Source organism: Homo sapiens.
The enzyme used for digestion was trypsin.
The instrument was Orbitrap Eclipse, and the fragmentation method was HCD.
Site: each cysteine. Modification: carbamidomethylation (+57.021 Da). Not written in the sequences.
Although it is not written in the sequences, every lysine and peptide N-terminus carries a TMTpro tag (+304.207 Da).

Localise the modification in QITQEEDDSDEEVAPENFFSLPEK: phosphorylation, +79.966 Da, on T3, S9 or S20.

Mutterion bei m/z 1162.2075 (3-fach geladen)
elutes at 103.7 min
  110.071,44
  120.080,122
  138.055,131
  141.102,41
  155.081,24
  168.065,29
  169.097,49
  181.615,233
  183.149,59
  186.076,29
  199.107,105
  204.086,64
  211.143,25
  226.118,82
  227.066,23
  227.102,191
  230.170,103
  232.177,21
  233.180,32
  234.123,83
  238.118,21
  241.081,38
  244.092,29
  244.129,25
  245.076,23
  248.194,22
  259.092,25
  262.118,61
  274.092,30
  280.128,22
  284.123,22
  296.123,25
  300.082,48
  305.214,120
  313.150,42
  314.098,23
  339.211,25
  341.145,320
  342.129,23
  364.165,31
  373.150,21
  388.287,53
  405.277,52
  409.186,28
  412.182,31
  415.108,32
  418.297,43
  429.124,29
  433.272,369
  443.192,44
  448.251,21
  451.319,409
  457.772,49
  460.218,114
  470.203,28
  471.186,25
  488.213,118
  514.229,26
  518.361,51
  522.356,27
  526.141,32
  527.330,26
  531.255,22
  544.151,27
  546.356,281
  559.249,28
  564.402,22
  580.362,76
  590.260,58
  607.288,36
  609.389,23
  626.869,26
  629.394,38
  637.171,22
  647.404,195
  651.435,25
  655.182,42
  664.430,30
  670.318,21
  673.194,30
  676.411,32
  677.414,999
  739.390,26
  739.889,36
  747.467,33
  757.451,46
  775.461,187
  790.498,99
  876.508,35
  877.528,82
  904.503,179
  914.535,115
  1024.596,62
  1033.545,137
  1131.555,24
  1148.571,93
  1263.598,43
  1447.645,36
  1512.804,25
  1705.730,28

The evidence from b3 at 647.404, b4 at 775.461 and b5 at 904.503 fits S9 and not T3. The modification must be on S9, not on S20, to fit y5 at 877.528 and y6 at 1024.596. The peptide is QITQEEDDS[+79.9663]DEEVAPENFFSLPEK; the site is S9.

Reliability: secure
Assigned peaks:
- immonium F, 120.080
- AP-CO internal, 141.102
- AP internal, 169.097
- LP-CO internal, 183.149
- PE-CO internal, 199.107
- LP internal, 211.143
- ED-H2O internal, 227.066
- PE internal, 227.102
- NF-CO internal, 234.123
- EE-H2O internal, 241.081
- EN internal, 244.092
- ED internal, 245.076
- EE internal, 259.092
- NF internal, 262.118
- intact tag, 305.214
- y3++, 339.211
- PEN internal, 341.145
- a1, 405.277
- NFF internal, 409.186
- APEN internal, 412.182
- b1, 433.272
- y1, 451.319
- PENF internal, 488.213
- a2, 518.361
- b2, 546.356
- y2, 580.362
- b3-H2O, 629.394
- b3, 647.404
- y3, 677.414
- a4, 747.467
- b4-H2O, 757.451
- b4, 775.461
- y4, 790.498
- a5, 876.508
- y5, 877.528
- b5, 904.503
- y6, 1024.596
- b6, 1033.545
- b7-NH3, 1131.555
- b7, 1148.571
- b8, 1263.598
- b10-H3PO4, 1447.645
- b12-H3PO4, 1705.730